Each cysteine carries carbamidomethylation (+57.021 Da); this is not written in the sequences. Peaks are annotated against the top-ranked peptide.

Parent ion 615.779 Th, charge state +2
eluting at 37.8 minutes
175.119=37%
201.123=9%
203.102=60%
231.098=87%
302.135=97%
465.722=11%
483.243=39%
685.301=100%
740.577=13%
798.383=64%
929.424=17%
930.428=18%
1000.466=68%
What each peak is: 175.12 is y1; 483.24 is y4; 685.30 is y6; 798.38 is y7; 929.42 is y8; 1000.47 is y9; 231.10 is b2; 302.14 is b3; 203.10 is a2; 201.12 is int. LS; 930.43 is y8 M+1
Ranked matches:
1. TEAMLSDNHGR (confident, 99%)
Mods: none | Calculated monoisotopic mass: 1229.5459 Da | Share of listed intensity explained: 96% | Cleavages seen: 6 of 10 | Source protein: Xanthine dehydrogenase family protein, large subunit (SPO3019, Q5LP33) | Species: Ruegeria pomeroyi | Precursor neutral mass: 1229.543 Da | Order taken from the database: T1-E2, S6-D7, N8-G10

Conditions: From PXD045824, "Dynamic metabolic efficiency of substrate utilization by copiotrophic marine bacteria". Organisms in this study: Alteromonas macleodii and Ruegeria pomeroyi DSS-3. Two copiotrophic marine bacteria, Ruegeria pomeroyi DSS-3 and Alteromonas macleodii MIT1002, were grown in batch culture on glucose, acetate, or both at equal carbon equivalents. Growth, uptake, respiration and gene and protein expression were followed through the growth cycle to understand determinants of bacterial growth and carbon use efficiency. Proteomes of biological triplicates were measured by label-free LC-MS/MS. Conditions of this sample: strain: DSS-3; material: cells; medium: acetate. The protease used was trypsin. Which instrument? Orbitrap Fusion.